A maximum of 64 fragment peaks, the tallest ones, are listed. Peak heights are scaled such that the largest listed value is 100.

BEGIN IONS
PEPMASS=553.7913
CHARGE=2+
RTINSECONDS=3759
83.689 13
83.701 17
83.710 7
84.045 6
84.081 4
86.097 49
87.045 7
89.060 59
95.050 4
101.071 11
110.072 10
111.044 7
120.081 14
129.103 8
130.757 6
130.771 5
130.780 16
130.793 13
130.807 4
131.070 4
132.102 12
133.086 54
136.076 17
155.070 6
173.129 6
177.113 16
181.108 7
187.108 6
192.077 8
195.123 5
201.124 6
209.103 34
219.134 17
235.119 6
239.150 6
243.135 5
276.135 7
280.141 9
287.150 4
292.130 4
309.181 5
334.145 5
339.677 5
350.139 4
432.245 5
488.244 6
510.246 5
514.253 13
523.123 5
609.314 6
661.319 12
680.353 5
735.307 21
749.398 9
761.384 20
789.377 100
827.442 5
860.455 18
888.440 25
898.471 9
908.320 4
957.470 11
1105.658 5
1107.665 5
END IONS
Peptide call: AHAPHFQVSL, probability 99%
PTMs: none
Calculated monoisotopic mass: 1105.5669 Da
Precursor mass error: +1.1 ppm
Matched intensity: 53%
Bond coverage: 7 of 9
Order not shown by the fragments: A1-H2, P4-H5
Peaks accounted for: Imm-Q-NH3 (84.05) | Imm-L/I (86.10) | Imm-Q (101.07) | Imm-H (110.07) | Imm-F (120.08) | y1 (132.10) | a2 (181.11) | VS internal (187.11) | y2-H2O (201.12) | b2 (209.10) | y2 (219.13) | PH internal (235.12) | FQ internal (276.14) | b3 (280.14) | b9++ (488.24) | PHFQ internal (510.25) | b5 (514.25) | PHFQV internal (609.31) | b6 (661.32) | a7 (761.38) | b7 (789.38) | y7 (827.44) | a8 (860.46) | b8 (888.44) | y8 (898.47) | b9-H2O (957.47)

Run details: organism=Homo sapiens. Experimental condition: material: lung tumor tissue; clinical group: non-small cell lung carcinoma; extract: MHC class I immunoprecipitation (W6/32), eluted peptides. Enzyme: none (no digestion step). For these measurements the instrument was orbitrap.